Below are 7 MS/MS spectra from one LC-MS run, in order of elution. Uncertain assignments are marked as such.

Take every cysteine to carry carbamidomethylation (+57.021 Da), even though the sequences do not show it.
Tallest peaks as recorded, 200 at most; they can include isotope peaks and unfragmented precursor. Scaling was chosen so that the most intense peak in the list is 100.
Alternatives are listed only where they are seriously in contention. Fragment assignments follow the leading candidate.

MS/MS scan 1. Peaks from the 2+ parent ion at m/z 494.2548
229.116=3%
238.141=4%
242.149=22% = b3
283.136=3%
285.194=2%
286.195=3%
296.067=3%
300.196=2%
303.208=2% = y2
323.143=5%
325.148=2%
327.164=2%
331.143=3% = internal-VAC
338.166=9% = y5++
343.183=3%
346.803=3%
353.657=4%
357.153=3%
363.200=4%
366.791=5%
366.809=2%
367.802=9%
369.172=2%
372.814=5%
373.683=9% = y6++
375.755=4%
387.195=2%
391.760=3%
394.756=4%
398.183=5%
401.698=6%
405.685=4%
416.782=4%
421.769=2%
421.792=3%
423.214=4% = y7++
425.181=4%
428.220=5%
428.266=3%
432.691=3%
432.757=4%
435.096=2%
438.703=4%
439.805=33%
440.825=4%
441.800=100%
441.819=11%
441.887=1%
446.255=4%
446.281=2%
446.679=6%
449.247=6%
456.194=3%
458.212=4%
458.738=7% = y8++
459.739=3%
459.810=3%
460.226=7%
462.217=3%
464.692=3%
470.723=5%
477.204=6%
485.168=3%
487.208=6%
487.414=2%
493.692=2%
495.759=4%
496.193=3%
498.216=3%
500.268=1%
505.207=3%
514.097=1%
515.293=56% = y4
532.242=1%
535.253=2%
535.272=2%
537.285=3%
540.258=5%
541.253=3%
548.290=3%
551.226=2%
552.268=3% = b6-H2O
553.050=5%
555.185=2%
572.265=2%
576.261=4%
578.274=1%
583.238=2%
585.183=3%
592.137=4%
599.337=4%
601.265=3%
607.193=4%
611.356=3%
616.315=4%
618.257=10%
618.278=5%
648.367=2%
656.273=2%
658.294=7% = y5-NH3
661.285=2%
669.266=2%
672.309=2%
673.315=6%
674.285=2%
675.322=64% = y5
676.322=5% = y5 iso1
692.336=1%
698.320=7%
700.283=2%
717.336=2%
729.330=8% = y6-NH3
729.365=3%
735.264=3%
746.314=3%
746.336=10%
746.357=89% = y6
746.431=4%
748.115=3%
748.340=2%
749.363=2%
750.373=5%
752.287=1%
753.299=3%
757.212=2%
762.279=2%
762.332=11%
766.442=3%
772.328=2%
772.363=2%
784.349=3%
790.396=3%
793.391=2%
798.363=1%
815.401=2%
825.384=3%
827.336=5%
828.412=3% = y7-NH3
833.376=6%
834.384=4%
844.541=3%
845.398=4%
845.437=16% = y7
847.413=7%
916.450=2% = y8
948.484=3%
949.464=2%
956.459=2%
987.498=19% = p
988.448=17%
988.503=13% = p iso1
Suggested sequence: AAVACPDRK (prob. 0.99)
Share of listed intensity explained: 36%
Protein's organism: Caulobacter vibrioides

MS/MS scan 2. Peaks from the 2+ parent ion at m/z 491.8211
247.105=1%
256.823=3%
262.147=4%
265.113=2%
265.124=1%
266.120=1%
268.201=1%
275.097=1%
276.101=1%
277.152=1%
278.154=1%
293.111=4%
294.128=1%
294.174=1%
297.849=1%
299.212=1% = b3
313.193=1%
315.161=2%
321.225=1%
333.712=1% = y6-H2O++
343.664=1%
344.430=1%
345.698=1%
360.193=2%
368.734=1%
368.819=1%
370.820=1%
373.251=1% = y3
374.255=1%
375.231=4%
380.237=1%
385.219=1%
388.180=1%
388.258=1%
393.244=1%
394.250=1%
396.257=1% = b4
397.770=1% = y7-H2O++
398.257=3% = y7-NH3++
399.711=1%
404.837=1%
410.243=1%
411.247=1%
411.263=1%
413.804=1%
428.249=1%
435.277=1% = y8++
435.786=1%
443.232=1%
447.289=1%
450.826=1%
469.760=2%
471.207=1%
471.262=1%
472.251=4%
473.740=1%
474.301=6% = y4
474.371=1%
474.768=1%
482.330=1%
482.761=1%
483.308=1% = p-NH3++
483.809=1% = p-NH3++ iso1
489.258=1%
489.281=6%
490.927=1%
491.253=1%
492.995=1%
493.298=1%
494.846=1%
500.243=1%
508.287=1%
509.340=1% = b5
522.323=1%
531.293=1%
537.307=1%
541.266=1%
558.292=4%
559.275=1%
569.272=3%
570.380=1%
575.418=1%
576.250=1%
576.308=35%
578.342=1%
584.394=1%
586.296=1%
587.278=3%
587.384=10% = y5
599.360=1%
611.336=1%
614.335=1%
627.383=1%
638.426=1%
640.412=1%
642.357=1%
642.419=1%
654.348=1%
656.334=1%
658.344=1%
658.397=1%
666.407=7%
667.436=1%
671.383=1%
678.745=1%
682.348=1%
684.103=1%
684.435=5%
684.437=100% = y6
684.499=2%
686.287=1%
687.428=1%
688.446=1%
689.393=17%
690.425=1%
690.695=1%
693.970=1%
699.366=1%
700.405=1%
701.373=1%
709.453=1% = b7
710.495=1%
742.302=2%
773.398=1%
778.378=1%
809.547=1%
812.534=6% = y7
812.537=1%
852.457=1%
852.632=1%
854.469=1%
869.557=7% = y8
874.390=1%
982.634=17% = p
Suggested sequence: LGKPLTVVR (prob. 0.99)
Share of listed intensity explained: 47%
Protein's organism: Caulobacter vibrioides

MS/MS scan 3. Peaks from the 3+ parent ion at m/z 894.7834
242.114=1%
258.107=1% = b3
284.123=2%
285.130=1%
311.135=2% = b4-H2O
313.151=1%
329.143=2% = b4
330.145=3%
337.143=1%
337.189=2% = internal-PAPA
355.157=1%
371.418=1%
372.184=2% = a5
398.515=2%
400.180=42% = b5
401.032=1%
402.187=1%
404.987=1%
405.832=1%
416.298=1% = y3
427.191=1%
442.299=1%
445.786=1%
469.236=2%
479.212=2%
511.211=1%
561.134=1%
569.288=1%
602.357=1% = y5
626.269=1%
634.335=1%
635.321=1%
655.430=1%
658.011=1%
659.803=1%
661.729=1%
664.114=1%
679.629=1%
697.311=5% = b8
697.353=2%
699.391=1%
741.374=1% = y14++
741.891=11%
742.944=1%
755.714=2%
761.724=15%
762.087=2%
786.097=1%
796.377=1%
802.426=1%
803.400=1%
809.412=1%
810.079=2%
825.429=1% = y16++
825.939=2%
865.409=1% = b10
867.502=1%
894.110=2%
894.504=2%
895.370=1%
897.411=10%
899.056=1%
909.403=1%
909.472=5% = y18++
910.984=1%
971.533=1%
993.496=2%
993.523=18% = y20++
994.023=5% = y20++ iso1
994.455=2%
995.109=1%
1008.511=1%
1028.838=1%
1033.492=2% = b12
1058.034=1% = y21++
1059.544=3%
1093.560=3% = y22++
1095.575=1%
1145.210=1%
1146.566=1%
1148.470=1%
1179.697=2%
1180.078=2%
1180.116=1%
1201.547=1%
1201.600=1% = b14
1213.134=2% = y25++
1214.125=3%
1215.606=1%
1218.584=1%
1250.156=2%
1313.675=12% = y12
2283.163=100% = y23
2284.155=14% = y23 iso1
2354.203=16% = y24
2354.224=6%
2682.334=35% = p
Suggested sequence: DAAAAPAEPAPAPAPAPPSDDSLADLKR (prob. 0.90)
Share of listed intensity explained: 69%
Protein's organism: Caulobacter vibrioides

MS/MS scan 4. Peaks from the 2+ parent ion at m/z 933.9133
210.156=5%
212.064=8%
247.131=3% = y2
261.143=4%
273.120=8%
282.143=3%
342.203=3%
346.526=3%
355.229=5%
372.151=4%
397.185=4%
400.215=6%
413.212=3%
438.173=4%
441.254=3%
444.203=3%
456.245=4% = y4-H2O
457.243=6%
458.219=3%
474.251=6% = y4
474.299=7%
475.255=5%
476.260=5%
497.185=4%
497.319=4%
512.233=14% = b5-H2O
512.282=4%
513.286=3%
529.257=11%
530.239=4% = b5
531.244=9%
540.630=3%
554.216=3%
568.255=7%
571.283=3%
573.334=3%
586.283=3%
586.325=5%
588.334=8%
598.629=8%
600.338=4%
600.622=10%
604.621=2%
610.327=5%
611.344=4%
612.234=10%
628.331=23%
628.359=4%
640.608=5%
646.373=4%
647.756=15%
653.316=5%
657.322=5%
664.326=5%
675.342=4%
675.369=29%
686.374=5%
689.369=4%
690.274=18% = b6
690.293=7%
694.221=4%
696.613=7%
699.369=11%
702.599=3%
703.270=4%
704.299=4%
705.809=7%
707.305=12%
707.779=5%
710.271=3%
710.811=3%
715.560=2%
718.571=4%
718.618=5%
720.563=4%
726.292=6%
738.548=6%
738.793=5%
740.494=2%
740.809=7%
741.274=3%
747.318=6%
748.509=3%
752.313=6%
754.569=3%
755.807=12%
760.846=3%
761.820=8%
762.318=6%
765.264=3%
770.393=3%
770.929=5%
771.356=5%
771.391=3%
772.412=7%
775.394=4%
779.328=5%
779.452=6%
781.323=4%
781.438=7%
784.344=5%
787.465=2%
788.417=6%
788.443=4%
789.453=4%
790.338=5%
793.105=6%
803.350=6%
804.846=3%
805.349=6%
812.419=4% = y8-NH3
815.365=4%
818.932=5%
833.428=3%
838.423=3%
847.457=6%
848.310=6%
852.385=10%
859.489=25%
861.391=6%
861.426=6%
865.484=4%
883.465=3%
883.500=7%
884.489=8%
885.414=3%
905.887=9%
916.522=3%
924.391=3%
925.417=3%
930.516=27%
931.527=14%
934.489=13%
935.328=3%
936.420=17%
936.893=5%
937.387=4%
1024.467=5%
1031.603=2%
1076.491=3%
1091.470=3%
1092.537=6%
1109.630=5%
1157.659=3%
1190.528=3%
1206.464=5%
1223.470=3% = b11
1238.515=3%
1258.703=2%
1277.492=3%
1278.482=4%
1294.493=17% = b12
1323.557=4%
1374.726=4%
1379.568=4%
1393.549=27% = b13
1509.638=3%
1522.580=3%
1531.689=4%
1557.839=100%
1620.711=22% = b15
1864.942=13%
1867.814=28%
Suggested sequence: AETDICCTSANAVQVVE (prob. 0.70)

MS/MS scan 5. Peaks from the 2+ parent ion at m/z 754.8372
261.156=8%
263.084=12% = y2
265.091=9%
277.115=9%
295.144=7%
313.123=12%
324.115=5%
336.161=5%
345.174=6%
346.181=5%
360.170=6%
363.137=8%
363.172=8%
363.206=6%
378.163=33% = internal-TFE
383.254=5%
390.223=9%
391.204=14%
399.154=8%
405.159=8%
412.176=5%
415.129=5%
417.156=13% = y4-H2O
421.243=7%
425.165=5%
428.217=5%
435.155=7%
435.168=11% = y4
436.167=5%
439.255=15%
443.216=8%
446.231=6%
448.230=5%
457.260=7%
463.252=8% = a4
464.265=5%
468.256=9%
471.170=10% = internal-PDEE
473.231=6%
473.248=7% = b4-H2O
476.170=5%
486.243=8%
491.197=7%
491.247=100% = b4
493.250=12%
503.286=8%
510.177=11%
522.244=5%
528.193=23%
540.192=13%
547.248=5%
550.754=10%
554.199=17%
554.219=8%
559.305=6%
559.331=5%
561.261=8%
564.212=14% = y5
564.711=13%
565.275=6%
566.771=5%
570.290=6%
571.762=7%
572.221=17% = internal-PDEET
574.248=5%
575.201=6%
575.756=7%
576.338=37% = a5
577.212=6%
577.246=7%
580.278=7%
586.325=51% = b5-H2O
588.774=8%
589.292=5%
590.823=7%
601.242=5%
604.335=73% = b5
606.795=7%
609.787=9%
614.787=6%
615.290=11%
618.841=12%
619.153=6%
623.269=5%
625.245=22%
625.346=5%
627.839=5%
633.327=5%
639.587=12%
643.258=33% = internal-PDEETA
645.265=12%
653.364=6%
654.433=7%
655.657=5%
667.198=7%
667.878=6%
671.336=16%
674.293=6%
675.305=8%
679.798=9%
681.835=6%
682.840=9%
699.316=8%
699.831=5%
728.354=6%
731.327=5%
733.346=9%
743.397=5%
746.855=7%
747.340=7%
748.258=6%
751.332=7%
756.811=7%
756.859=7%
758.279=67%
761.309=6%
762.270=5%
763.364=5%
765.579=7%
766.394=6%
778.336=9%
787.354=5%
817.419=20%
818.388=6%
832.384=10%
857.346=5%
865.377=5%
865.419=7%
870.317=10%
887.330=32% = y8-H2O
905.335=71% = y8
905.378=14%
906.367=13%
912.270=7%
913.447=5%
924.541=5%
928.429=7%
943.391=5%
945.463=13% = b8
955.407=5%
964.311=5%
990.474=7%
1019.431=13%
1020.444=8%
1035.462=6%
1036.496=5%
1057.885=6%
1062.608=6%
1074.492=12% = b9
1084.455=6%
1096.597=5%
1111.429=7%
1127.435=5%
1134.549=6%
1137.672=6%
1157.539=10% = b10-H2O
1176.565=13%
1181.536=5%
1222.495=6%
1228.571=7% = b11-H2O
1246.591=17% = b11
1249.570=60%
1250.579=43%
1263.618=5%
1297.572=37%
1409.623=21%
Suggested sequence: LTFELPDEETADE (prob. 0.70)

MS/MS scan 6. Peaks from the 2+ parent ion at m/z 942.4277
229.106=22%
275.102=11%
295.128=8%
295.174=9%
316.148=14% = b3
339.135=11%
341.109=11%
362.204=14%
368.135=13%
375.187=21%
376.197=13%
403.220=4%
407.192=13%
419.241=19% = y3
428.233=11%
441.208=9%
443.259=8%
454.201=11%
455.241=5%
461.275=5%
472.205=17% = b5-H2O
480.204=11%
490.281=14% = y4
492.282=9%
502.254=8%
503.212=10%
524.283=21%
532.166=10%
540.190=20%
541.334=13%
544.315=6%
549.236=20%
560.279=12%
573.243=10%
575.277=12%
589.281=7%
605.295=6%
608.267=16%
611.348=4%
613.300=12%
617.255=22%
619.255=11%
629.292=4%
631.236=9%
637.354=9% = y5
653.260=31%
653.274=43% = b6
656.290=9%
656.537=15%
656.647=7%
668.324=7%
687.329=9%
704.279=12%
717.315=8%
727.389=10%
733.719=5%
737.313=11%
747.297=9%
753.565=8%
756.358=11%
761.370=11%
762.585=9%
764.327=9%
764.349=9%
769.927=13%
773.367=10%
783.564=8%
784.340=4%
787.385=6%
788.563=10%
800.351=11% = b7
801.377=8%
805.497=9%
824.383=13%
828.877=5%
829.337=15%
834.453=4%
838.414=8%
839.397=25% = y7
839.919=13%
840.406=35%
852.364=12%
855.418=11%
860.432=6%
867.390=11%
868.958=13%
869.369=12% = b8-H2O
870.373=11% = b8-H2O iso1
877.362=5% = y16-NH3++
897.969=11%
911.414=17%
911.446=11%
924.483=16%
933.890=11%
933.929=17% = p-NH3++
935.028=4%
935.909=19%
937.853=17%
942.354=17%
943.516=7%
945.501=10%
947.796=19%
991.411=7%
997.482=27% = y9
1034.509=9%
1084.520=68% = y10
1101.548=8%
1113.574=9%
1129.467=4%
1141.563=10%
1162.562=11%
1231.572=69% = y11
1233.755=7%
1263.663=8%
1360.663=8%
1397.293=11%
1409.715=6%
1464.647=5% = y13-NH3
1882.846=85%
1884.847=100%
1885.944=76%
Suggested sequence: LDSSSYFSSADSFAMIR (prob. 0.99)
Share of listed intensity explained: 21%
Protein's organism: Caulobacter vibrioides

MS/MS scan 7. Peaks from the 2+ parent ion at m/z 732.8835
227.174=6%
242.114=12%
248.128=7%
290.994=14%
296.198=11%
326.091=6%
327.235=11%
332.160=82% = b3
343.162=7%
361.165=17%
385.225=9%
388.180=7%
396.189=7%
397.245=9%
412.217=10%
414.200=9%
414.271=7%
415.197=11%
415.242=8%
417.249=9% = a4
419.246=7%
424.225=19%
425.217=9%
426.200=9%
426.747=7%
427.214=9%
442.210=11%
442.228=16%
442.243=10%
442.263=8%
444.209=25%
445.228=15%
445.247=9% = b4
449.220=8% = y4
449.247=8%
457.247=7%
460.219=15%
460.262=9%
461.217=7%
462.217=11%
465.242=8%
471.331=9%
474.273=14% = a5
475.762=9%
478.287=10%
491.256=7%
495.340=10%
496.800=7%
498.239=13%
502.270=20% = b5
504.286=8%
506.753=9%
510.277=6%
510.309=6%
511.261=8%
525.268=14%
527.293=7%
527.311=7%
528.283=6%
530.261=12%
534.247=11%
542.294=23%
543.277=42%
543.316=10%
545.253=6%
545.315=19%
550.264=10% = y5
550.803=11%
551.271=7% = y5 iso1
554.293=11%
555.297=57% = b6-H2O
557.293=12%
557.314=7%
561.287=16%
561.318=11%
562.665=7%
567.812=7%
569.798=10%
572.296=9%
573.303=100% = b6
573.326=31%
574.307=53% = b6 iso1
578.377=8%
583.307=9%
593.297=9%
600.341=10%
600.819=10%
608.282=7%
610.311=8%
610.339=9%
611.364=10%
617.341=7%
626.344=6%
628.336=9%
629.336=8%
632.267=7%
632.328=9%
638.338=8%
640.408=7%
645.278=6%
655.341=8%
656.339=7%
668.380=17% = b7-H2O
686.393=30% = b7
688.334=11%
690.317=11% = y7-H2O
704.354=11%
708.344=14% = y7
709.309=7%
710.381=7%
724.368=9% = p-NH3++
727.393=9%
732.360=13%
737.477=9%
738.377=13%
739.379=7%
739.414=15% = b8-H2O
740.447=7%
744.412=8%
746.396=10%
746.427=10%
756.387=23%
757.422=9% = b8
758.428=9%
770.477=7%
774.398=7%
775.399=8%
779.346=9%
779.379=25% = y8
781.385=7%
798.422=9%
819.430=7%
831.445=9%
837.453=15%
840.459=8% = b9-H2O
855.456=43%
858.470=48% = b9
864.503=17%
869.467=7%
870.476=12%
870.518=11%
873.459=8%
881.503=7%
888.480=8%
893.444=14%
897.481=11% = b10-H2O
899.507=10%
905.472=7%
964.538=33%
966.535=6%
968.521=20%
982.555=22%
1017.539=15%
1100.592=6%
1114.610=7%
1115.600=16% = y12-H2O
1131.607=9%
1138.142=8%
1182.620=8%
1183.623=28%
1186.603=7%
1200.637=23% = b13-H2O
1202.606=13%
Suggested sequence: SMILGALATGTTTVE (prob. 0.99)
Share of listed intensity explained: 29%
Protein's organism: Caulobacter vibrioides

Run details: The analysed material came from Caulobacter vibrioides NA1000. The sample: strain: NA1000; medium: PYE. Proteolytic enzyme: trypsin. Instrument used: timsTOF Pro.